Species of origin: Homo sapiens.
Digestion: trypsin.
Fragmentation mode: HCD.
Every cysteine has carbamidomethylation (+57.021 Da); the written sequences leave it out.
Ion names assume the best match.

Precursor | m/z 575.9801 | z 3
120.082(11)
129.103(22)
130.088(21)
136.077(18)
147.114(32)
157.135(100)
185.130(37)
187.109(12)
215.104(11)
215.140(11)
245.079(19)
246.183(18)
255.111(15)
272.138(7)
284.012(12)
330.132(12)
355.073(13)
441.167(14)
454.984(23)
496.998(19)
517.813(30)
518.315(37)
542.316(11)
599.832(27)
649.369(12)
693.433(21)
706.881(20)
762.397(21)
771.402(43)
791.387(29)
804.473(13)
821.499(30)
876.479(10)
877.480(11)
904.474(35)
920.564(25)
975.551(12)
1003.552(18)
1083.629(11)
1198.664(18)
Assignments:
y1	147.114
y6	693.433
y7	821.499
y8	920.564
y9	1083.629
y9 2+	542.316
y10	1198.664
y10 2+	599.832
y11 2+	649.369
y12 2+	706.881
y13 2+	771.402
b2	185.130
y1-H2O	129.103
y1-NH3	130.088
y7-NH3	804.473
y13-H2O 2+	762.397
a2	157.135
int DV-CO	187.109
int DV	215.104
int ED	245.079
int DVD	330.132
immonium F	120.082
immonium Y	136.077
Proposed peptides:
1. ALEDVDYVQTFKGLK	very likely
Modified residues: none
Theoretical neutral mass: 1724.8985 Da
Error: +11.6 ppm
Explained intensity: 63%
Backbone bonds with an ion: 9 of 14
Observed mass: 1724.918 Da
Order not shown by the fragments: A1-L2, T10-L14